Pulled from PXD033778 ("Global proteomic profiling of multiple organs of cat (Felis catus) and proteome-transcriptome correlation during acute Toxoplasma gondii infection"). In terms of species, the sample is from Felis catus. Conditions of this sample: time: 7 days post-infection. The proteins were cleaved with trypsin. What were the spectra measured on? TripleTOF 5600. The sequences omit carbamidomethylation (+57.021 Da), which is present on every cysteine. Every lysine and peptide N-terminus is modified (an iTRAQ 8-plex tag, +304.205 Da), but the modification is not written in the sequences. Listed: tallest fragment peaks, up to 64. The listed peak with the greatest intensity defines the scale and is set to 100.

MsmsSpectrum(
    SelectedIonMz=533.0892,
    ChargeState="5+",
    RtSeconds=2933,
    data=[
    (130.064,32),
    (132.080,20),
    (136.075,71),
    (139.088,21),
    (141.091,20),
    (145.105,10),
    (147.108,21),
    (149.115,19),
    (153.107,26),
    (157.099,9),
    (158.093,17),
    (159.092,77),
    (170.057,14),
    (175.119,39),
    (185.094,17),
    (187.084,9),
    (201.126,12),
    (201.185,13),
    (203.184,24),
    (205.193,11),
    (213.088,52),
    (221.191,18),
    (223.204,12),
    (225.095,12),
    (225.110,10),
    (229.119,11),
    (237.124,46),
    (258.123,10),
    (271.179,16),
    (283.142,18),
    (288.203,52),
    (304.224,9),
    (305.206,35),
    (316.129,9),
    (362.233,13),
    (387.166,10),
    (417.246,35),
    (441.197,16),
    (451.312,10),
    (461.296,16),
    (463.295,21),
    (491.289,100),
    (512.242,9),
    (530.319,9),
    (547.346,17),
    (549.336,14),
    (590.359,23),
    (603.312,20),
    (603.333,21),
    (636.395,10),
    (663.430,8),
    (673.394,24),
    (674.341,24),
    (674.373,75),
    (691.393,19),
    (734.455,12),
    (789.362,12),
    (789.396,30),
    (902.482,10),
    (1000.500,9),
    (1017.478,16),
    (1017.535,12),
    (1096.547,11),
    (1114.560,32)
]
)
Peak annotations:
imm(Y) 136.075
y1-NH3 158.093
imm(W) 159.092
y1 175.119
int. PD-CO 185.094
int. VT 201.126
int. PD 213.088
int. DI 229.119
int. AW 258.123
y2-NH3 271.179
y2 288.203
int. WE 316.129
int. AWE 387.166
y3 417.246
int. PDID 441.197
a1 463.295
b1 491.289
b2 590.359
y4 603.333
b3-H2O 673.394
y5 674.373
y6 789.396
y7 902.482
y9-H2O 1096.547
y9 1114.560
Matches:
- WVTYFNKPDIDAWELR: 99%
Modifications: only the fixed ones
Formula: C112[13C]14H185N29[15N]2O32
Calculated mass: 2660.4212 Da
Error: -4.4 ppm
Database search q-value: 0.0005
Protein's organism: Felis catus
Precursor neutral mass: 2660.410 Da